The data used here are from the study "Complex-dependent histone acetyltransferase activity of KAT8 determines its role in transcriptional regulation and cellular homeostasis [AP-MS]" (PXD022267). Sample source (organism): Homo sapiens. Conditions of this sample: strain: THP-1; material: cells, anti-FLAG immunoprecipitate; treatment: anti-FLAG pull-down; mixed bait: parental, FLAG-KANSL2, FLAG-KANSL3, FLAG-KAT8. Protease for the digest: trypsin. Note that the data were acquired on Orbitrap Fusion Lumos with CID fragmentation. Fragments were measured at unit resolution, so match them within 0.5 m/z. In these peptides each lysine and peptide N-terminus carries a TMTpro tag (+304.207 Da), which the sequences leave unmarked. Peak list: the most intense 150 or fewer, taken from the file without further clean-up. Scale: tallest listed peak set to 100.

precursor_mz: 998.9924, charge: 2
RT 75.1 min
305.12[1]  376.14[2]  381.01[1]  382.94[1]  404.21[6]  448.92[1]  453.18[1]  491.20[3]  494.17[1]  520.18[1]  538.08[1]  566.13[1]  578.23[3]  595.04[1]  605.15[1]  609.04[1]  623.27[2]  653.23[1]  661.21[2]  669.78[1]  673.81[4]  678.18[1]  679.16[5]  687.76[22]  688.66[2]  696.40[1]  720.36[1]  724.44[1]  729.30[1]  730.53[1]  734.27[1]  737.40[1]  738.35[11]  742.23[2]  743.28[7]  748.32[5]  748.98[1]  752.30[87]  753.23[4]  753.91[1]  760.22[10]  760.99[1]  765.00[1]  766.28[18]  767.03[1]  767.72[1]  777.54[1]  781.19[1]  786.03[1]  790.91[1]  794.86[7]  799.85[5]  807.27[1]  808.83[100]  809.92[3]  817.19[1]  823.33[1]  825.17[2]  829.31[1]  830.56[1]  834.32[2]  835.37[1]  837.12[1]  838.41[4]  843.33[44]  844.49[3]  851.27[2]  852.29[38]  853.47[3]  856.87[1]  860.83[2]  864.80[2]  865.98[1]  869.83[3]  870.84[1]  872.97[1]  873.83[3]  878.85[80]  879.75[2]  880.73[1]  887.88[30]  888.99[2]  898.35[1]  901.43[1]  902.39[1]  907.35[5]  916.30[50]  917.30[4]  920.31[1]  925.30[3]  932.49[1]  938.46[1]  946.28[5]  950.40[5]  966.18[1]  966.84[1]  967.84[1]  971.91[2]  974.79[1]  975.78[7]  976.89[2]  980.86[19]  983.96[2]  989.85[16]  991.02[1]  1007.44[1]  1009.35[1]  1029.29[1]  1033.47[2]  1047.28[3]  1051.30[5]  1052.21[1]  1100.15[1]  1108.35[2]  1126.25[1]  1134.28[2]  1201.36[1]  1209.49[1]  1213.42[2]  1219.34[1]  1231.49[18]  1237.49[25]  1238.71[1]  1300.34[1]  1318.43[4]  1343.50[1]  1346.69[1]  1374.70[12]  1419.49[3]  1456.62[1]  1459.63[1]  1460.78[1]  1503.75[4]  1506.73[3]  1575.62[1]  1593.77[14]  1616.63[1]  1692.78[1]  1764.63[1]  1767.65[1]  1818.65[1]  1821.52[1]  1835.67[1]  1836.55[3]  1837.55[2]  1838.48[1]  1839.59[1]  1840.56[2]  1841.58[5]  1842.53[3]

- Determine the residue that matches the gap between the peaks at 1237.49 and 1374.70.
  The step is 137.21; histidine (H) has residue mass 137.06 and matches it.

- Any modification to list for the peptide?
  None.

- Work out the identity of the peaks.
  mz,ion
760.22,y7
946.28,y9 +GE
1047.28,y10 +T
1134.28,y11 +S
1231.49,y12 +P
1318.43,y13 +S
1419.49,y14 +T
1593.77,y16 +SS
404.21,b1 +V
491.20,b2 +S
578.23,b3 +S
679.16,b4 +T
766.28,b5 +S
950.40,b7 +PS
1051.30,b8 +T
1108.35,b9 +G
1237.49,b10 +E
1374.70,b11 +H
687.76,b11²⁺
1503.75,b12 +E
752.30,b12²⁺
808.83,b13²⁺ +L
852.29,b14²⁺ +S
887.88,b15²⁺ +A
916.30,b16²⁺ +G
1213.42,y12-H2O
748.32,b5-H2O
1033.47,b8-H2O
843.33,b14-H2O²⁺
878.85,b15-H2O²⁺
738.35,a5
989.85,p-H2O²⁺
1052.21,b8+i

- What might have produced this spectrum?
  VSSTSPSTGEHELSAGF
Estimated confidence: 0.99
Other possibilities: none found

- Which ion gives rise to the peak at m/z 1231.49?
  m/z 1231.49 represents y12, namely the last 12 residues (PSTGEHELSAGF), charge 1+.

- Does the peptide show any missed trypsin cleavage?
  There are none.

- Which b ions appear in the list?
  b1, b2, b3, b4, b5, b7, b8, b9, b10, b11, b12, b13, b14, b15 and b16.